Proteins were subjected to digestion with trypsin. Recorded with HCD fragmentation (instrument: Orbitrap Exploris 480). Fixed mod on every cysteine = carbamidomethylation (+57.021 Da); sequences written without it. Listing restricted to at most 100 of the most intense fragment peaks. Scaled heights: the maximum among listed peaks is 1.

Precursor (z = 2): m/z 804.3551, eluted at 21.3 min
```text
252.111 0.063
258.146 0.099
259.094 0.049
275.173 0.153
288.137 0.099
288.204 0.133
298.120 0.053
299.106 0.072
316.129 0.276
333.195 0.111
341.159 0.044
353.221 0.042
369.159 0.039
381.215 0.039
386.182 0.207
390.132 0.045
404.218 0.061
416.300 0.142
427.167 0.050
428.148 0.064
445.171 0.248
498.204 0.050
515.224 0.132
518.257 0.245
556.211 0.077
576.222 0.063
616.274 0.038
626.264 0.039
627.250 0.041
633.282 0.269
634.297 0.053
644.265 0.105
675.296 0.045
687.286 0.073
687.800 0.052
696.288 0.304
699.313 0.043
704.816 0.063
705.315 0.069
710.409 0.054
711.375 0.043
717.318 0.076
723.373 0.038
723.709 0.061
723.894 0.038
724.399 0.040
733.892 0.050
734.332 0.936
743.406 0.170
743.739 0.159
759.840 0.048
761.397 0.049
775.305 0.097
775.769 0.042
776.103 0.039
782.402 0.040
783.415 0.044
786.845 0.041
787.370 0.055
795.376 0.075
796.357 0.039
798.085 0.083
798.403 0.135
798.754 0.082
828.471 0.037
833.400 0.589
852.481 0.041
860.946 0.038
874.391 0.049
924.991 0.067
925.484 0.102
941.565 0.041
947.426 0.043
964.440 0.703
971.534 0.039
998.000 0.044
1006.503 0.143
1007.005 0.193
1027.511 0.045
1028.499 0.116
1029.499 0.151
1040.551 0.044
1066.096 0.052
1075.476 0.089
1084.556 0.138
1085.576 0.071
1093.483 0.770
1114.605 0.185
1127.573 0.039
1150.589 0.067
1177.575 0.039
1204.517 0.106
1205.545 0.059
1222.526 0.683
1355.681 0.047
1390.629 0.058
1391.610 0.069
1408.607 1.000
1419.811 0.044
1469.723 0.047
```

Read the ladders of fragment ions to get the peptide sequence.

The precursor is at m/z 804.3551, its charge is 2+, and its neutral mass is 1606.696 Da.

Beginning at water plus a proton (19.018), read the y ions from the C-terminus:
y2 275.173: +256.155 = a mass that would fit K + Q
y3 404.218: +129.045 = E
y4 518.257: +114.039 = N
y5 633.282: +115.025 = D
y6 734.332: +101.050 = T
y7 833.400: +99.068 = V
y8 964.440: +131.040 = M
y9 1093.483: +129.043 = E
y10 1222.526: +129.043 = E
y11 1408.607: +186.081 = W
Gap from the last y ion to MH+: 199.10 = a mass that would fit A + Q

b ladder, starting at 1.007 for a proton, read from the N-terminus:
b? 386.182: +385.175 = a gap of unknown composition
b? 515.224: +129.042 = E
b? 644.265: +129.041 = E
b? 775.305: +131.040 = M

That gives {199.10}WEEMVTDNE{256.155}; these steps do not settle the rest.

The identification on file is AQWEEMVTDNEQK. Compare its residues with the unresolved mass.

- AQ: calculated 199.096, observed 199.10
- QK: calculated 256.154, observed 256.155
The whole peptide comes to 1606.693 Da, against 1606.696 measured.

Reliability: 0.99
Fragment ions:
- y2-NH3, 258.146
- internal EE, 259.094
- y2, 275.173
- internal WE-CO, 288.137
- internal WE-H2O, 298.120
- internal WE, 316.129
- b3-NH3, 369.159
- b3, 386.182
- internal EEM, 390.132
- y3, 404.218
- internal WEE, 445.171
- b4-NH3, 498.204
- b4, 515.224
- y4, 518.257
- a5, 616.274
- b5-H2O, 626.264
- y5, 633.282
- b5, 644.265
- y11-NH3²⁺, 696.288
- y11²⁺, 704.816
- y11²⁺+i, 705.315
- y6, 734.332
- y12-H2O²⁺, 759.840
- b6, 775.305
- y7, 833.400
- y8-NH3, 947.426
- y8, 964.440
- y9-H2O, 1075.476
- y9, 1093.483
- y10, 1222.526
- y11, 1408.607